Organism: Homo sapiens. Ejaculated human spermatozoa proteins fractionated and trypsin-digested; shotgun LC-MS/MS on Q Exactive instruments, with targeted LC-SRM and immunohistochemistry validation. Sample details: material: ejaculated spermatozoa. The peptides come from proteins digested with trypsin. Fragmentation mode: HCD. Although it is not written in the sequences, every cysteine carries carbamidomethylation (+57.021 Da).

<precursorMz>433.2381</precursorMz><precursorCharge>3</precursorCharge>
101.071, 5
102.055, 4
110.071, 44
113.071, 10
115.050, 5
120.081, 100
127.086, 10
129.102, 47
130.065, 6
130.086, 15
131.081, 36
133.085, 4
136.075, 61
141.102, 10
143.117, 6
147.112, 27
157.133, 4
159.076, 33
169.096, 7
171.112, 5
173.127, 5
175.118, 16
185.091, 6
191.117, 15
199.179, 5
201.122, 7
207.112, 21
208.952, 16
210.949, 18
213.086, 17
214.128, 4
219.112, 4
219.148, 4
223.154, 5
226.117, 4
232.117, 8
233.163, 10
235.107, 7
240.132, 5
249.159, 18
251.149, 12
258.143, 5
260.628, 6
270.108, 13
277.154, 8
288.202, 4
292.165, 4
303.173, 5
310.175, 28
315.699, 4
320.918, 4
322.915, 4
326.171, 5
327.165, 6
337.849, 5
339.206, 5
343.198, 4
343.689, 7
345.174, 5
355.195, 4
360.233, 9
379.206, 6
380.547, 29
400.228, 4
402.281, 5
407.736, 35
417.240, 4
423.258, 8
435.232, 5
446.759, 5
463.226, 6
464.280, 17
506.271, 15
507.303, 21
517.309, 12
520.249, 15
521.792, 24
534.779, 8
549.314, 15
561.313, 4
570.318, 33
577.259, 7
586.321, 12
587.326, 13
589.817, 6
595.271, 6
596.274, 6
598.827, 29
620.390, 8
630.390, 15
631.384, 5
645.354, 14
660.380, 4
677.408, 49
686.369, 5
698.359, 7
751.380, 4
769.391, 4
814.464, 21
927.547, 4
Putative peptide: TGPN(deam)LHGLFGRK 0.99
Modified residues: deamidation on N4
Theoretical neutral mass: 1296.6939 Da
Matched intensity: 54%
Cleavages seen: 10 of 11
Protein: Cytochrome c (CYCS, P99999)
Location: 29-40
Species: Homo sapiens
Residues the ladder does not order: G10-R11
Fragment assignments: 120.081 [imm. F], 677.408 [y6], 129.102 [y1-H2O], 110.071 [imm. H], 131.081 [a2], 407.736 [y7^2], 570.318 [y10^2], 159.076 [b2], 380.547 [y10^3], 598.827 [y11^2], 147.112 [y1], 521.792 [y9^2], 507.303 [y4], 814.464 [y7], 464.280 [y8^2], 213.086 [int(PN(deam))], 130.086 [y1-NH3], 520.249 [int(PN(deam)LHG)], 270.108 [int(GPN(deam))], 251.149 [int(LH)], 360.233 [y3], 620.390 [y5], 143.117 [int(GL-CO)], 463.226 [int(PN(deam)LH)], 185.091 [int(PN(deam)-CO)], 171.112 [int(GL)], 326.171 [int(PN(deam)L)], 339.206 [y6^2], 223.154 [int(LH-CO)], 214.128 [int(GR)], 660.380 [y6-NH3], 927.547 [y8]